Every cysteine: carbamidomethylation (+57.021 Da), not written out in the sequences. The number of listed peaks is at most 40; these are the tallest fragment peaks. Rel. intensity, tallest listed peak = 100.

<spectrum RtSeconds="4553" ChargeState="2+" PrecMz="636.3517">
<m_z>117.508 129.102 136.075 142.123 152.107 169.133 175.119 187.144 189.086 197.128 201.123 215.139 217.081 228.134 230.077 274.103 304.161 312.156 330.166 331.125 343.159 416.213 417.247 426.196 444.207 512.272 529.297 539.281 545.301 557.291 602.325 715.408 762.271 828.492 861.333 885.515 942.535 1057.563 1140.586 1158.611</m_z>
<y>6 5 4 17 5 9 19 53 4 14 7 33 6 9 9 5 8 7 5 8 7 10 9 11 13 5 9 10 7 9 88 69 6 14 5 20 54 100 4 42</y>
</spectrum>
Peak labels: 175.119 y1 +R, 304.161 y2 +E, 417.247 y3 +I, 545.301 y4 +Q, 602.325 y5 +G, 715.408 y6 +L, 828.492 y7 +L, 885.515 y8 +G, 942.535 y9 +G, 1057.563 y10 +D, 1158.611 y11 +T, 215.139 b2 +IT, 330.166 b3 +D, 444.207 b5 +GG, 557.291 b6 +L, 197.128 b2-H2O, 312.156 b3-H2O, 426.196 b5-H2O, 539.281 b6-H2O, 187.144 a2, 416.213 a5, 529.297 a6, 189.086 int. TD-CO, 217.081 int. TD, 228.134 int. GGL, 230.077 int. DGG, 274.103 int. TDG, 331.125 int. TDGG, 343.159 int. DGGL
ID: ITDGGLLGQIER
Posterior probability: 99%
Other possibilities: n/a
Modifications: none; Monoisotopic mass: 1270.6881 Da; Error: +0.6 ppm; Intensity explained: 90%; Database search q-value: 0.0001; From protein: Coatomer subunit gamma (AXG93_2839s1150, A0A176VDS9); Measured neutral mass: 1270.689 Da

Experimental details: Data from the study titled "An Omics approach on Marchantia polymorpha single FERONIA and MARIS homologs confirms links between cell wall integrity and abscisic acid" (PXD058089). Species sampled: Marchantia polymorpha. Conditions of this sample: run type: fraction series; material: thallus with rhizoids; pooled conditions: Tak-1, Tak-2, Mpfer-1, Mpmri-1; extract: strong cation exchange fractionation; fraction: SCX fraction 6. Proteolysis: trypsin. Mass spectrometer: Q Exactive Plus. Fragmentation method: HCD.